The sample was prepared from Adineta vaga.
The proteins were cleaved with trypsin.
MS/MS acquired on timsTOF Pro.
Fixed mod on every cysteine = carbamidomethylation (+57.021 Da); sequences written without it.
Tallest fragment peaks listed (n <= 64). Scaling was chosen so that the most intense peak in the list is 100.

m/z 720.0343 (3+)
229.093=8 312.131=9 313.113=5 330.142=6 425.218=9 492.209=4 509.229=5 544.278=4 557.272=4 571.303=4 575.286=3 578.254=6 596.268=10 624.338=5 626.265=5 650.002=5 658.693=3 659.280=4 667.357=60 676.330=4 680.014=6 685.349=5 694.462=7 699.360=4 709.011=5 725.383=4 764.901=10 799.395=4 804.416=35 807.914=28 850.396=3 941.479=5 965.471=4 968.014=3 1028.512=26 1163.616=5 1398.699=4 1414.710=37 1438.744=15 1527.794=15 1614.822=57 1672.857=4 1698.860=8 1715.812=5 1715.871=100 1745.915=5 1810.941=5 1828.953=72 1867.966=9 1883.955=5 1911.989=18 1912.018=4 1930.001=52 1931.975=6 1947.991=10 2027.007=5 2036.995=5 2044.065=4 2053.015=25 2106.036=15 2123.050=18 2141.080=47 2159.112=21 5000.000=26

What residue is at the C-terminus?
Arginine (R)

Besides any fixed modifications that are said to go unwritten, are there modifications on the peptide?
No.

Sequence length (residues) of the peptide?
Length: 18 residues.

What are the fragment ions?
1715.871: y14
1828.953: y15
667.357: y5
1614.822: y13
1930.001: y16
1414.710: y11
804.416: y6
807.914: y13 2+
1028.512: y8
1911.989: y16-H2O
1527.794: y12
312.131: b3-H2O
425.218: b4-H2O
1698.860: y14-NH3
229.093: b2
330.142: b3
941.479: y7
2027.007: y17-NH3
313.113: b3-NH3
1810.941: y15-H2O
2044.065: y17
571.303: y9 2+
544.278: b5
799.395: y13-NH3 2+

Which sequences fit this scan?
NNTLTSICLISHHPFFTR
Confidence in the match: 99%
Lower-ranked matches: none

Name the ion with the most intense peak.
m/z: 1715.871 | Ion: y14 | Description: the last 14 residues (TSICLISHHPFFTR), charge 1+